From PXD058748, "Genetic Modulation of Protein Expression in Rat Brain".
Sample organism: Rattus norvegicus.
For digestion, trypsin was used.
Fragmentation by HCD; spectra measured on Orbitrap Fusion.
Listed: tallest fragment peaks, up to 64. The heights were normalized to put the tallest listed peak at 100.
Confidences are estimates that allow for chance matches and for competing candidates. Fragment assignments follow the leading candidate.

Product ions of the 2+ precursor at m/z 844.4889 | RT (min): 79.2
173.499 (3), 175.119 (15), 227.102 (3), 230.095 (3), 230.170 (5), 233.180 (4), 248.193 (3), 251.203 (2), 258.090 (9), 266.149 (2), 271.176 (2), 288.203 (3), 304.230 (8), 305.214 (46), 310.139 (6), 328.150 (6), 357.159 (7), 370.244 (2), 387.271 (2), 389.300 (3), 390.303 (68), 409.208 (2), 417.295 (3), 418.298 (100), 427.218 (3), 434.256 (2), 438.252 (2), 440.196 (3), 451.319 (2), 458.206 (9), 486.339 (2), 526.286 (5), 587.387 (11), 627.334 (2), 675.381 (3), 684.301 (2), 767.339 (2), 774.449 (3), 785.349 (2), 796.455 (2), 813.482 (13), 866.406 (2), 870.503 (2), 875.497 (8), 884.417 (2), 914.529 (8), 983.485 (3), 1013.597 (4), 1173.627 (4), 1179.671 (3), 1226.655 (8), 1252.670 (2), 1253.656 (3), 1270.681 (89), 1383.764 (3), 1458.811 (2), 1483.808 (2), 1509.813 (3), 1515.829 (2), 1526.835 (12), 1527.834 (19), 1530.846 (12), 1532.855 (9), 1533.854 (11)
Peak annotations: 175.119 y1 +R, 288.203 y2 +I, 387.271 y3 +V, 486.339 y4 +V, 587.387 y5 +T, 813.482 y7 +PE, 914.529 y8 +T, 1013.597 y9 +V, 1173.627 y10 +C[Carbamidomethyl], 1270.681 y11 +P, 418.298 b1 +[TMTpro]-I, 675.381 b3 +PC[Carbamidomethyl], 774.449 b4 +V, 875.497 b5 +T, 271.176 y2-NH3, 370.244 y3-NH3, 796.455 y7-NH3, 1252.670 y11-H2O, 1253.656 y11-NH3, 627.334 y11-NH3 2+, 390.303 a1, 227.102 PE internal, 230.095 PC[Carbamidomethyl]-CO internal, 258.090 PC[Carbamidomethyl] internal, 310.139 TPE-H2O internal, 328.150 TPE internal, 357.159 PC[Carbamidomethyl]V internal, 427.218 VTPE internal, 458.206 PC[Carbamidomethyl]VT internal, 526.286 PETVV internal, 684.301 PC[Carbamidomethyl]VTPE internal, 305.214 cleaved tag
Shortlist:
#1 [TMTpro]-IPC[Carbamidomethyl]VTPETVVIR (99%)
Mods: a TMTpro tag on the N-terminus and carbamidomethylation on C3
Explained intensity: 76%
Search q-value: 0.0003
Neutral mass: 1686.963 Da
Residues whose order the peaks leave open: P6-E7